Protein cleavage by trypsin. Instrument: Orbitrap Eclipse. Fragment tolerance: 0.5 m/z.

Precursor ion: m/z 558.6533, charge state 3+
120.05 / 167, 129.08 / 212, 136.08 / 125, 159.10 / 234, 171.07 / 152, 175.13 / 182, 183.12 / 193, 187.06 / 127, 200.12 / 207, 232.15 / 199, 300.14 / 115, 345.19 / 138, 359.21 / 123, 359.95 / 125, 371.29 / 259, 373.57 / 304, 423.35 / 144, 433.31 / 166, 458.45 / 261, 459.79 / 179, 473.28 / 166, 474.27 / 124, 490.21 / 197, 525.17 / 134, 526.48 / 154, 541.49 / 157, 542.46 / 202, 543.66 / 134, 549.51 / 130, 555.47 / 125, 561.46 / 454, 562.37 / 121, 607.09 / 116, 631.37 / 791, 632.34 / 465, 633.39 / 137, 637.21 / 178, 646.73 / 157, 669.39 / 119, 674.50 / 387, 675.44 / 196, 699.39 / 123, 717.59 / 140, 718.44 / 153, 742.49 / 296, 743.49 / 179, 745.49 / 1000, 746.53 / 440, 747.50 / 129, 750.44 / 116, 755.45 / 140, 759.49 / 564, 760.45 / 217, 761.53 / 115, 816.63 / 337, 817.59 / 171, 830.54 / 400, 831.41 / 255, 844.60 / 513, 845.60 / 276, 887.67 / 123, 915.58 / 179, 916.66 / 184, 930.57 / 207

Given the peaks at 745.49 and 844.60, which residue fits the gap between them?
With a residue mass of 99.07, valine (V) matches the gap of 99.11.

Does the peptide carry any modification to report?
None to report.

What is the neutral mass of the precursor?
Take the m/z, subtract 1.00728, multiply what remains by 3, and you get 1672.938 Da.

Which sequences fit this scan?
FRGSLLAVAQASQLGR (99%)

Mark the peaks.
* 175.13 = y(1)
* 232.15 = y(2)
* 345.19 = y(3)
* 373.57 = b(7)++
* 458.45 = b(9)++
* 473.28 = y(4)
* 561.46 = b(5)
* 562.37 = b(5) iso1
* 631.37 = y(6)
* 674.50 = b(6)
* 675.44 = b(6) iso1
* 742.49 = y(7)-NH3
* 743.49 = y(7)-NH3 iso1
* 745.49 = b(7)
* 746.53 = b(7) iso1
* 750.44 = b(15)++
* 759.49 = y(7)
* 760.45 = y(7) iso1
* 830.54 = y(8)
* 831.41 = y(8) iso1
* 844.60 = b(8)
* 845.60 = b(8) iso1
* 915.58 = b(9)

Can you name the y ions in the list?
y1, y2, y3, y4, y6, y7 and y8.

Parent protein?
Adaptin c-terminal domain-containing protein (TGME49_272600, S8F1V8), residues 1571 to 1586.

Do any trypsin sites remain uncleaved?
1, located after R2.

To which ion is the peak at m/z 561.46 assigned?
Ion: b(5). m/z: 561.46. Corresponds to the first 5 residues (FRGSL), charge 1+.